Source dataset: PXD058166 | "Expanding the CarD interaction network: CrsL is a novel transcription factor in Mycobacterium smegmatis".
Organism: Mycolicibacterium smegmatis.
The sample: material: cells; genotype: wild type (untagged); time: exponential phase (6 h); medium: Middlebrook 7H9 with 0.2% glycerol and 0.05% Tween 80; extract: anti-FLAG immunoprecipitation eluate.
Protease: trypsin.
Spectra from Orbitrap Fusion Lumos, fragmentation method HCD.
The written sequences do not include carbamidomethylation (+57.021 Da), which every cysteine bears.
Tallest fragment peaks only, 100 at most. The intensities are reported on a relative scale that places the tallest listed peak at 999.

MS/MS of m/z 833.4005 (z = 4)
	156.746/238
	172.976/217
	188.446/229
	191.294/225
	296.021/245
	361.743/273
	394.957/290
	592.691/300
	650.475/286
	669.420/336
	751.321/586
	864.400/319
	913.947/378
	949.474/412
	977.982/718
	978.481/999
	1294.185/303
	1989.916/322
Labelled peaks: 978.48 (b18²⁺+i); 977.98 (b18²⁺); 751.32 (y7); 949.47 (b17²⁺); 913.95 (b16²⁺); 864.40 (y8)
Peptide: NRAEPTDVVPERFSLDAGPEQSAIDSESSAR (0.60) or none of these (0.40)
Neutral mass: 3329.573 Da